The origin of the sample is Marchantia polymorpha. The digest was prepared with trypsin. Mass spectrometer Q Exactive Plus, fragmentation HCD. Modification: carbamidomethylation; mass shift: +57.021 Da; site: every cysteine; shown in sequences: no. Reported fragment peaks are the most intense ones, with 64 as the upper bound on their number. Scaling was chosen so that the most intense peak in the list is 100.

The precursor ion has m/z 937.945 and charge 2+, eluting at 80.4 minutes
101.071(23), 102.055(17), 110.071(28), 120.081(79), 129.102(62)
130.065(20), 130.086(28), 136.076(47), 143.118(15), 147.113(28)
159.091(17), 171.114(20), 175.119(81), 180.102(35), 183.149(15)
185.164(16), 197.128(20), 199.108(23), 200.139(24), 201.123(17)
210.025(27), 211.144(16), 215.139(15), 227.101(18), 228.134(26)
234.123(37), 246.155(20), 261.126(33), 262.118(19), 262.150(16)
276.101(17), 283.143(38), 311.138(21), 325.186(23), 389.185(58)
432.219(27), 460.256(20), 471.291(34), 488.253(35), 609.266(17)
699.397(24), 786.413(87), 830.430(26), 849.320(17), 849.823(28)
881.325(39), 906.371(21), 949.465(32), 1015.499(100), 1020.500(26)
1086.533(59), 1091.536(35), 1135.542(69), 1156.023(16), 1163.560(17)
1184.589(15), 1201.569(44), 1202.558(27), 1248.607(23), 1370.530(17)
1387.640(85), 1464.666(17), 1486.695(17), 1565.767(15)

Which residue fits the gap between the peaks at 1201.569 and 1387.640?
The interval measures 186.071 and matches tryptophan (W), residue mass 186.079.

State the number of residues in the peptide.
The peptide is 16 residues long.

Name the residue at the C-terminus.
Arginine (R)

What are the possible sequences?
LM[Oxidation]QVWDAPQNMIGEAR
Assignment confidence: very high, 99%
Runners-up: -

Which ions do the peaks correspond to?
y(9) = 1015.499, y(12) = 1387.640, y(1) = 175.119, y(10) = 1086.533, b(3) = 389.185, y(11) = 1201.569, b(4) = 488.253, b(2) = 261.126, y(4) = 432.219, immonium Q = 101.071, b(3)-CH4SO = 325.186, y(2) = 246.155, a(4) = 460.256, b(2)-CH4SO = 197.128, immonium W = 159.091, y(13) = 1486.695, immonium E = 102.055

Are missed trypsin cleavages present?
The peptide contains none.

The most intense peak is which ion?
The annotation at m/z 1015.499 is y(9), which stands for the last 9 residues (PQNMIGEAR), charge 1+.

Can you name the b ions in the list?
b2, b3 and b4.